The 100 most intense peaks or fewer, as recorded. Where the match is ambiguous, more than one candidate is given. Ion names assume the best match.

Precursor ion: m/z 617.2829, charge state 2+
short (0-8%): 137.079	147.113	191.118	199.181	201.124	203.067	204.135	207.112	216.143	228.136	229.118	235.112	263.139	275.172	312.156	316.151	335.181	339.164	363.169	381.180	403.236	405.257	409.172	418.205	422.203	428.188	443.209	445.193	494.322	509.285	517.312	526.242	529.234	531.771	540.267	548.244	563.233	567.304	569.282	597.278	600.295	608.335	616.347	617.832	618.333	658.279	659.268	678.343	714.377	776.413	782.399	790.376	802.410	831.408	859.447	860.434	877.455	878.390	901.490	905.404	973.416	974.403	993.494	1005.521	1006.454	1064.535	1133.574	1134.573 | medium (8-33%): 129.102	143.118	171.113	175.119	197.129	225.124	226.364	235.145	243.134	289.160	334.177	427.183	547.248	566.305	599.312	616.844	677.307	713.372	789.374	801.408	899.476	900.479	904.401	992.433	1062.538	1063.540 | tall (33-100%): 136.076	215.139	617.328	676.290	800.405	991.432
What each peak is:
175.119,y1
289.160,y2
418.205,y3
547.248,y4
676.290,y5
789.374,y6
904.401,y7
991.432,y8
243.134,b2
445.193,b4
529.234,y4-H2O
658.279,y5-H2O
659.268,y5-NH3
973.416,y8-H2O
974.403,y8-NH3
225.124,b2-H2O
312.156,b3-H2O
427.183,b4-H2O
540.267,b5-H2O
215.139,a2
201.124,LS internal
203.067,SD internal
229.118,DL internal
316.151,LSD internal
216.143,a2 isotope
428.188,b4-H2O isotope
790.376,y6 isotope
905.404,y7 isotope
992.433,y8 isotope
Assignment: ELSDLEEENR
Est. probability: 99%
Modified residues: none; Chemical formula: C49H80N14O23; Cleavages seen: 8 of 9; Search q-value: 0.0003; Protein match: Cytospin-B (SPECC1, Q5M775); Location: 239-248; Protein's organism: Homo sapiens; Measured neutral mass: 1232.551 Da
Probably co-isolated: VAYVSFGPHAGK, 2+, precursor 616.82. Ions: y1 147.113, b2 171.113, y2 204.135, y3 275.172, b3 334.177, y5 509.285, y6 566.305, y7 713.372, y8 800.405, y9 899.476, y10 1062.538, y11 1133.574

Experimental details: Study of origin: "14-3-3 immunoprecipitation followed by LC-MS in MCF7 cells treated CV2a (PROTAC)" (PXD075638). Origin (species): Homo sapiens. Protease for the digest: trypsin. The instrument was Orbitrap Exploris 480, and the fragmentation method was HCD.